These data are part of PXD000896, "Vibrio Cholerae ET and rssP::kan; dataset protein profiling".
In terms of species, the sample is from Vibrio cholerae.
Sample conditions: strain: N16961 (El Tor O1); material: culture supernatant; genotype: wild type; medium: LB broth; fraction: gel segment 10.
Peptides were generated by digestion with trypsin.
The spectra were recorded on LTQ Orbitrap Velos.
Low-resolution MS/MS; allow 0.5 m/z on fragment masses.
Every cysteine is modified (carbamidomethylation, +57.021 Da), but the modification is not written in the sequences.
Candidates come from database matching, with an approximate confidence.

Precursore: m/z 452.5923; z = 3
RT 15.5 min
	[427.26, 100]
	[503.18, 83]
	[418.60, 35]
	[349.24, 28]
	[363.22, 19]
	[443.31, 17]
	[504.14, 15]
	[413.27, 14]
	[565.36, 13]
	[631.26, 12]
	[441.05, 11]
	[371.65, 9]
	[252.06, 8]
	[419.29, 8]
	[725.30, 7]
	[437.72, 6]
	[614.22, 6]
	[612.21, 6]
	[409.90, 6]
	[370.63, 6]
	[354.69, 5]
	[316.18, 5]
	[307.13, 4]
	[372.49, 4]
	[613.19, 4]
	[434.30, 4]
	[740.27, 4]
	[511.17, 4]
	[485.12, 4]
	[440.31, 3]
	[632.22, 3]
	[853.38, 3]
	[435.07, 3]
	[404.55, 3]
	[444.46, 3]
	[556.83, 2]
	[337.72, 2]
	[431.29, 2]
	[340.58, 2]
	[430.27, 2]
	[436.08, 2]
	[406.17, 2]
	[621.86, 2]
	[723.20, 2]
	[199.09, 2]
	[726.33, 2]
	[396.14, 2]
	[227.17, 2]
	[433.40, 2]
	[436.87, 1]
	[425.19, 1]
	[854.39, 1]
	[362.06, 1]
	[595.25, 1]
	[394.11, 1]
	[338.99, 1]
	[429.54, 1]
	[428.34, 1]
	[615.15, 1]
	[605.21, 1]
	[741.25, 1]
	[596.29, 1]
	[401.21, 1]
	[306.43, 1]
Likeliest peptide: LIRDNIQPTASK - 99%
Modifications: none; Elemental formula: C58H102N18O19; Precursor mass error: -1.3 ppm; Matched intensity: 62%; Cleavages seen: 4 of 11; Taxon: Vibrio cholerae; Precursor neutral mass: 1354.755 Da; Order taken from the database: R3-N5, P8-K12
Peak labels:
mz,ion
252.06,y5++
316.18,y6++
363.22,b6++
418.60,b7-H2O++ or b7-NH3++
427.26,b7++
485.12,y5-H2O
503.18,y5
504.14,y5 13C
565.36,y10++
612.21,b5
631.26,y6
632.22,y6 13C
725.30,b6
726.33,b6 13C
853.38,b7
854.39,b7 13C